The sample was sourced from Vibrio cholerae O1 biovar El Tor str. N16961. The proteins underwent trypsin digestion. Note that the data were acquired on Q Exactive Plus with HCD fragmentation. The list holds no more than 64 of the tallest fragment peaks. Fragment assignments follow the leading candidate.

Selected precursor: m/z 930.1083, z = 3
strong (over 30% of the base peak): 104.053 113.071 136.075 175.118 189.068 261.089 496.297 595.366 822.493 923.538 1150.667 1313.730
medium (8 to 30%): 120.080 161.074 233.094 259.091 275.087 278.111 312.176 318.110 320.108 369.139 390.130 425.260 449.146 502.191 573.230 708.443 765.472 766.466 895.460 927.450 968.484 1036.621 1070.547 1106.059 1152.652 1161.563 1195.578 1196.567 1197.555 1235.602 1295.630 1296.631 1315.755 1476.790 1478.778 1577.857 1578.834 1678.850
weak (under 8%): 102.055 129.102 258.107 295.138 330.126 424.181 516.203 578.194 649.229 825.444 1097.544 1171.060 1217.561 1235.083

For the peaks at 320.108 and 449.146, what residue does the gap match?
Gap of 129.038 observed, consistent with residue mass 129.043 for glutamate (E).

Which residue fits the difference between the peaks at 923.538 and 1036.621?
The difference is 113.083, which corresponds to leucine or isoleucine (L/I), residue mass 113.084.

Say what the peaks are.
[(175.118, "y(1) +R"), (312.176, "y(2) +H"), (425.260, "y(3) +L"), (496.297, "y(4) +A"), (595.366, "y(5) +V"), (708.443, "y(6) +I"), (765.472, "y(7) +G"), (822.493, "y(8) +G"), (923.538, "y(9) +T"), (1036.621, "y(10) +L"), (1150.667, "y(11) +N"), (1313.730, "y(12) +Y"), (1476.790, "y(13) +Y"), (968.484, "y(17)²⁺"), (1070.547, "y(19)²⁺ +GF"), (1106.059, "y(20)²⁺ +A"), (189.068, "b(2) +GM"), (320.108, "b(3) +M"), (449.146, "b(4) +E"), (578.194, "b(5) +E"), (649.229, "b(6) +A"), (895.460, "y(16)-NH3²⁺"), (1097.544, "y(20)-NH3²⁺"), (1161.563, "y(21)-H2O²⁺"), (161.074, "a(2)"), (233.094, "internal-ME-CO"), (258.107, "internal-EQ"), (259.091, "internal-EE"), (261.089, "internal-ME"), (278.111, "internal-YN"), (330.126, "internal-EEA"), (390.130, "internal-MEE"), (102.055, "Imm-E"), (104.053, "Imm-M"), (120.080, "Imm-F"), (136.075, "Imm-Y")]

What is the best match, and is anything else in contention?
GMMEEAGFEQTTYYNLTGGIVALHR 99%

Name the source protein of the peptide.
Ubiquinone/menaquinone biosynthesis C-methyltransferase UbiE (ubiE, Q9KVQ6), residues 232 to 256.

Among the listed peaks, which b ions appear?
b2, b3, b4, b5 and b6.

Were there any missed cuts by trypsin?
The peptide contains none.

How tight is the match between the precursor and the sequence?
The error is +1.2 ppm, given a calculated m/z of 930.1072.